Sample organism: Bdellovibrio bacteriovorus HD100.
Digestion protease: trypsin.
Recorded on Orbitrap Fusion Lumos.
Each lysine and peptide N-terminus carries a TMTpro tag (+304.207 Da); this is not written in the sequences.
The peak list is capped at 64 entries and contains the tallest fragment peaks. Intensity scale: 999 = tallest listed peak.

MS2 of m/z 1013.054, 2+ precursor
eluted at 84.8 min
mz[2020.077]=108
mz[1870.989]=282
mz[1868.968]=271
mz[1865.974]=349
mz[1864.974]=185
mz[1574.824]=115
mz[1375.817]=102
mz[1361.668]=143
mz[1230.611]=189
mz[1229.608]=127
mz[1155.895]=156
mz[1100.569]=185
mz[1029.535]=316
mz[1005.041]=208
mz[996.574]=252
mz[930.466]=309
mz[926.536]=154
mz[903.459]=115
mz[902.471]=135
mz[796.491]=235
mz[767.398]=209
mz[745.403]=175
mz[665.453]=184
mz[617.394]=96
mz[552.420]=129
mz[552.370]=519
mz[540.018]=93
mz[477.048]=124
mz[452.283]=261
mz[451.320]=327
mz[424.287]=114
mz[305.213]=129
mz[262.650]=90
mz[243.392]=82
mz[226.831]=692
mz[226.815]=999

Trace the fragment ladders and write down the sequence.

Neutral precursor mass: 2024.093 Da, from m/z 1013.054 at charge 2+.

The y-ion series, read from the C-terminus, with a start of 19.018 (water plus a proton):
y1 451.320: +432.302 = K(+304.21)
y2 552.370: +101.050 = T
y3 665.453: +113.083 = L/I
y4 796.491: +131.038 = M
y6 996.574: +200.083 = a gap that may be A + E (this step gives no order)
MH+ minus the last y ion: 1028.53 = a gap, left open

b ions read from the N-terminal end; the starting point is a proton (1.007):
b1 452.283: +451.276 = F with the terminal +304.21
b? 767.398: +315.115 = a gap that may be E + W (this step gives no order)
b? 930.466: +163.068 = Y
b? 1029.535: +99.069 = V
b? 1100.569: +71.034 = A
b? 1229.608: +129.039 = E

Result: F[315.115 Da]YVAEMLTK, incomplete where a mass is shown. Any L could be I.

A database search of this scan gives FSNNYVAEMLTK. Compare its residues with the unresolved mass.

315.115 = SNN (calculated 315.118)
Whole peptide: calculated 2024.090 Da, measured 2024.093.

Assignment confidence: 0.99
Explained peaks:
305.21 whole tag
424.29 a1
451.32 y1
452.28 b1
552.37 y2
665.45 y3
767.40 b4
796.49 y4
902.47 a5
930.47 b5
996.57 y6
1029.54 b6
1100.57 b7
1229.61 b8
1230.61 b8 isotope